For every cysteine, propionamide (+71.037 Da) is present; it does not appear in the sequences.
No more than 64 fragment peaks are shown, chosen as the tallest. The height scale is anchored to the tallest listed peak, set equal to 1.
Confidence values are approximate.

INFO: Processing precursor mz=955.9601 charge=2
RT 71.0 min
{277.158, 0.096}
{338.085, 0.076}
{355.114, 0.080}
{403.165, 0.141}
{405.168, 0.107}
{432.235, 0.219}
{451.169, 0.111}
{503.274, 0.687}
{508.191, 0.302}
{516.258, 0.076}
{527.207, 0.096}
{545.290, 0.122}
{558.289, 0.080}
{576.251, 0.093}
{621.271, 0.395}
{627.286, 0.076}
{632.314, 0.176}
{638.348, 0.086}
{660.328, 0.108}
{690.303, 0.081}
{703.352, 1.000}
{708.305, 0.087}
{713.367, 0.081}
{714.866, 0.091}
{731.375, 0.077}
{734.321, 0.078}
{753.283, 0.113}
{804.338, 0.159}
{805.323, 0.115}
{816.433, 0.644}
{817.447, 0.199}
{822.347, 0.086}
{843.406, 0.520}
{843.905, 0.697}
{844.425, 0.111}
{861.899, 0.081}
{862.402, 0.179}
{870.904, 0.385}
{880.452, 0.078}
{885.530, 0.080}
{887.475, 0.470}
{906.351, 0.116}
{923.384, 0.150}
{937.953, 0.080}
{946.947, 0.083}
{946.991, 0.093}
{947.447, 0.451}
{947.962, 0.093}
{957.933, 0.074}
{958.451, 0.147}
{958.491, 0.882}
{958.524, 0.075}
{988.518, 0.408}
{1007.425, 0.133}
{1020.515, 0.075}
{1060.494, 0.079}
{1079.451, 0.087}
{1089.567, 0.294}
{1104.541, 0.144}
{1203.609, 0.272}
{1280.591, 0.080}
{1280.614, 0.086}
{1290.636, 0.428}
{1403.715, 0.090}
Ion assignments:
y3 432.235
y4 503.274
y5 632.314
y6 703.352
y7 816.433
y8 887.475
y9 988.518
y10 1089.567
y10++ 545.290
y11 1203.609
y12 1290.636
y13 1403.715
y15++ 870.904
b4 508.191
b5 621.271
b6 708.305
b7 822.347
b8 923.384
y15-H2O++ 861.899
y15-NH3++ 862.402
b6-H2O 690.303
b7-H2O 804.338
b7-NH3 805.323
b9-NH3 1007.425
p-H2O++ 946.947
p-NH3++ 947.447
int. CM[+31.9898] 338.085
int. CM[+31.9898]L 451.169
Rank 1: AVCM[+31.9898]LSNTTAIAEAWAR
Posterior probability: 0.90
Other candidates: -
Chemical formula: C80H131N23O27S2 | Error: +1.6 ppm | Matched intensity: 59% | Cleavages seen: 12 of 16 | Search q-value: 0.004

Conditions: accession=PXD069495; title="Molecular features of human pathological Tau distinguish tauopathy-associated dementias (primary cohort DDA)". The specimen is from Homo sapiens. The sample: material: cerebral cortex; clinical group: chronic traumatic encephalopathy; extract: sarkosyl-insoluble fraction. The protease here was trypsin. The mass spectrometer used for acquisition was timsTOF Pro.